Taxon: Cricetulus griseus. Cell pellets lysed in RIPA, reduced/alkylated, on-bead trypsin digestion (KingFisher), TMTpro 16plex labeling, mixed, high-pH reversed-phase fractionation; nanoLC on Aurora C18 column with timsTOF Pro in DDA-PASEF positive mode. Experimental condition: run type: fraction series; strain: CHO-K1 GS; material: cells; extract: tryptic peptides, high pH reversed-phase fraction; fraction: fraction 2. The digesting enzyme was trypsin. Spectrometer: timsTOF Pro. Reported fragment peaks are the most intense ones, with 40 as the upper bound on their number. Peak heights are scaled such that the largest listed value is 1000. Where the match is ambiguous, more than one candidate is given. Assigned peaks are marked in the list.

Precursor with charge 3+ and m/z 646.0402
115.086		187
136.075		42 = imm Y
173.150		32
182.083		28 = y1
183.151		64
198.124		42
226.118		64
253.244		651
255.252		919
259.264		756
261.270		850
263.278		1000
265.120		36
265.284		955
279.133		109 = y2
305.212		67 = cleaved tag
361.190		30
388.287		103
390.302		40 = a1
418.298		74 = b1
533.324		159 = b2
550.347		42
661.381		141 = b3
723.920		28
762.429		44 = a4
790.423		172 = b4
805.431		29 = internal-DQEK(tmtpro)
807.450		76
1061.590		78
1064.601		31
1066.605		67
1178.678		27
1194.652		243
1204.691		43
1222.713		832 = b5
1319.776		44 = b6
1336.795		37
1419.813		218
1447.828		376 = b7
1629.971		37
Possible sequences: {"(tmtpro)-IDQEK(tmtpro)PQPIPY": "very high, 99%"}
Modifications: a TMTpro tag on the N-terminus and a TMTpro tag on K5
Formula: C77[13C]14H144N16[15N]4O25
Intensity explained: 25%
Cleavages seen: 9 of 10
Precursor neutral mass: 1935.099 Da
Termini: one end was not made by the enzyme